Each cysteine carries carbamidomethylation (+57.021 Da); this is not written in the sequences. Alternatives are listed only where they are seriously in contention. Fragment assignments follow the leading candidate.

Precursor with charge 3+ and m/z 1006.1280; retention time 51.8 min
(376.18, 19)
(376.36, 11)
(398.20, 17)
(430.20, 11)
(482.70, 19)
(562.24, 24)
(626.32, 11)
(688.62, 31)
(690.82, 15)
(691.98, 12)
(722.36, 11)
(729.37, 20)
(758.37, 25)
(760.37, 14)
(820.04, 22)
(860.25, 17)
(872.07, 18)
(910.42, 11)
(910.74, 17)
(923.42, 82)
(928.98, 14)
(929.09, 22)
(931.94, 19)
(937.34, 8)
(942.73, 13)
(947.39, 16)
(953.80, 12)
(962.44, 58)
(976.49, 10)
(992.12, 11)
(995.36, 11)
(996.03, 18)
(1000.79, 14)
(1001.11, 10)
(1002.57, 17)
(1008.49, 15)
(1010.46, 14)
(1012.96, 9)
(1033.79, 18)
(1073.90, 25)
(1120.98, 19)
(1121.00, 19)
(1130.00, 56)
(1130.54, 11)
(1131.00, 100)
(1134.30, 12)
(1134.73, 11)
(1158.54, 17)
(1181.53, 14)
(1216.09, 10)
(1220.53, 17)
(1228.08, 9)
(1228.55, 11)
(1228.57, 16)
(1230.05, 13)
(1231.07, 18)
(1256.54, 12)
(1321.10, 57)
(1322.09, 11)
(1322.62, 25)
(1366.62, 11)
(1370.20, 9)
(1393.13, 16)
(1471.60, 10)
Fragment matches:
376.18: y4
758.37: y7 +PVW
1130.00: b21^2
1228.08: b23^2 +PV
1321.10: b24^2 +W
1393.13: b26^2 +SG
1322.62: y13-18
1181.53: y22-18^2
1121.00: b21-18^2
1228.57: b23^2 M+1
Peptide candidates: {"LGIHSESCHGWILGEHGDSSVPVWSGVN": 0.55, "another sequence or form": 0.45}
Neutral mass: 3015.362 Da

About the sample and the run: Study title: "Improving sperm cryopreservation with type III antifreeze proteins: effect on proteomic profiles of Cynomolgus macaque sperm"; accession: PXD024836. Digestion protease: trypsin. Instrument of acquisition: timsTOF Pro.